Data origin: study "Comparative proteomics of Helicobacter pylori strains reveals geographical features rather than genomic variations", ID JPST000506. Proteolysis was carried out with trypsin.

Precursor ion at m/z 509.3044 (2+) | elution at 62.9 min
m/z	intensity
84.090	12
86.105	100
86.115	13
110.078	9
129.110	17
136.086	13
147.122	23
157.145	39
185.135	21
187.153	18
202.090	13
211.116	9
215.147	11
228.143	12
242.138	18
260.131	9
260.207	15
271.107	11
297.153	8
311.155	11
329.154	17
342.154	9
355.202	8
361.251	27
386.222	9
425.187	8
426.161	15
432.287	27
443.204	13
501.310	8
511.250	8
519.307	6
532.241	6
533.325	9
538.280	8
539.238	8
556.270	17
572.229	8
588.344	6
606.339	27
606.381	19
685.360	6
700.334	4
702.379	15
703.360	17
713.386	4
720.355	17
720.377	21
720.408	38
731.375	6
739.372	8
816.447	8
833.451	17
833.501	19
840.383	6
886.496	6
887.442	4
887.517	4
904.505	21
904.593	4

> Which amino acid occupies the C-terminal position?
Lysine, symbol K.

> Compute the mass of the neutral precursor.
The value is 1016.594 Da, the product of (m/z − 1.00728) and 2.

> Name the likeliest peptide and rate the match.
LAINSSATLK
Probability: 99%

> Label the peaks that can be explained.
- y3, 361.251
- y4, 432.287
- y5, 519.307
- y6, 606.339
- y7, 720.377
- y8, 833.451
- y9, 904.505
- y5-18, 501.310
- y6-18, 588.344
- y7-18, 702.379
- y7-17, 703.360
- y8-17, 816.447
- y9-18, 886.496

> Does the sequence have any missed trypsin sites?
None were missed.

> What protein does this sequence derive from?
Glutamyl-tRNA reductase (hemA, A0AAE7TS85, Helicobacter pylori), residues 28 to 37.

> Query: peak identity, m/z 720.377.
What appears at m/z 720.377 is y7, namely the last 7 residues (NSSATLK), charge 1+.